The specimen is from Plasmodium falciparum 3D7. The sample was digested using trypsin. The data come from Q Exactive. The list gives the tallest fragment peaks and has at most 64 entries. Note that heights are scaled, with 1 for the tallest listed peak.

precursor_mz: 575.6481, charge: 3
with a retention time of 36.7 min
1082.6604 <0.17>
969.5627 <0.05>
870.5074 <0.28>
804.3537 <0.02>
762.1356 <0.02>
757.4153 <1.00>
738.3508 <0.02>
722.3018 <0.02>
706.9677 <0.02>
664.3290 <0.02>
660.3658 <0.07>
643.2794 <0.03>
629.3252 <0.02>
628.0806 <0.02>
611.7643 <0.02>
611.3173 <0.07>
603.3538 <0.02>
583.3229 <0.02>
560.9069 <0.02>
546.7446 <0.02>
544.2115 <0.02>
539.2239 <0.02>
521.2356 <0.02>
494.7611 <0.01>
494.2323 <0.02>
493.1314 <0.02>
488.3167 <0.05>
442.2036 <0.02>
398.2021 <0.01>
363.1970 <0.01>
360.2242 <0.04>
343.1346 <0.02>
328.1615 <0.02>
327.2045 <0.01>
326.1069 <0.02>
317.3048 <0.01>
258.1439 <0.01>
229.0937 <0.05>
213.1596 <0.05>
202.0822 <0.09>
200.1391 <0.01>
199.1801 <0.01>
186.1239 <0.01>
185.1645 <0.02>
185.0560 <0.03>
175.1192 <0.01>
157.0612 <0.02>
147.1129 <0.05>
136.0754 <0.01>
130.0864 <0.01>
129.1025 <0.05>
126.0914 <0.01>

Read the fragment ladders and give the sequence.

The precursor has m/z 575.6481 and charge 3+, which gives a neutral mass of 1723.922 Da.

y ladder, read from the C-terminal end, beginning with water plus a proton (19.018):
y1 147.1129: +128.0951 = K
y3 360.2242: +213.1113 = a gap, perhaps G + R, or N + V
y4 488.3167: +128.0925 = K
y5 603.3538: +115.0371 = D
y6 660.3658: +57.0120 = G
y7 757.4153: +97.0495 = P
y8 870.5074: +113.0921 = L/I
y9 969.5627: +99.0553 = V
y10 1082.6604: +113.0977 = L/I
Subtract the last y ion from the whole peptide (MH+): 642.27 = an unassigned stretch

b ladder from the N-terminus, baseline proton = 1.007:
b2 202.0822: +201.0749 = a gap, perhaps N + S
b? 544.2115: +342.1293 = an unassigned stretch
b? 643.2794: +99.0679 = V

Result: (201.0749 Da)(342.1293 Da)VLVLPGDK(213.1113 Da)K, incomplete where a mass is shown. L = Leu or Ile.

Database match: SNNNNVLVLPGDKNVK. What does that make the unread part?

201.0749 Da is SN, whose residues add up to 201.075.
342.1293 Da is NNN, whose residues add up to 342.129.
213.1113 Da is NV, whose residues add up to 213.111.
Peptide mass: 1723.922 Da (calculated).

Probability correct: 0.99
Assignments:
147.1129  y(1)+
360.2242  y(3)+
488.3167  y(4)+
603.3538  y(5)+
660.3658  y(6)+
757.4153  y(7)+
870.5074  y(8)+
969.5627  y(9)+
1082.6604  y(10)+
202.0822  b(2)+
544.2115  b(5)+
643.2794  b(6)+
129.1025  y(1)-H2O+
130.0864  y(1)-NH3+
185.0560  b(2)-NH3+
738.3508  b(7)-H2O+
185.1645  int(VL-CO)
213.1596  int(VL)
229.0937  int(NN)
327.2045  int(NVL)
328.1615  int(NNV)
343.1346  int(NNN)
398.2021  int(PGDK)
442.2036  int(NNNV)
611.3173  int(PGDKNV)